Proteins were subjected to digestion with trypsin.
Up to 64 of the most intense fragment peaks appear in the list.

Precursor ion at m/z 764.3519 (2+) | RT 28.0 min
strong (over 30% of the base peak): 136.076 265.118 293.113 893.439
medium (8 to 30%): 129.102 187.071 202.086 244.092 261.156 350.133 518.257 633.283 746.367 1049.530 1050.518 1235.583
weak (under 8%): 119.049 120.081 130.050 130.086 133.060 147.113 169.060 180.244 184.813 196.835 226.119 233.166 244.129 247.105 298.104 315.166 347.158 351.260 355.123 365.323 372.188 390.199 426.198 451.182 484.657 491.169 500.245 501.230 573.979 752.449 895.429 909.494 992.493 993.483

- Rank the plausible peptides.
  YEGEGVFLDQENK [99%]

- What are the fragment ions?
    147.113 y1
  261.156 y2
  390.199 y3
  518.257 y4
  633.283 y5
  746.367 y6
  893.439 y7
  992.493 y8
  1049.530 y9
  1235.583 y11
  293.113 b2
  350.133 b3
  895.429 b8
  129.102 y1-18
  130.086 y1-17
  244.129 y2-17
  372.188 y3-18
  500.245 y4-18
  501.230 y4-17
  265.118 a2
  169.060 internal EG-18
  187.071 internal EG
  244.092 internal DQ
  120.081 imm(F)
  136.076 imm(Y)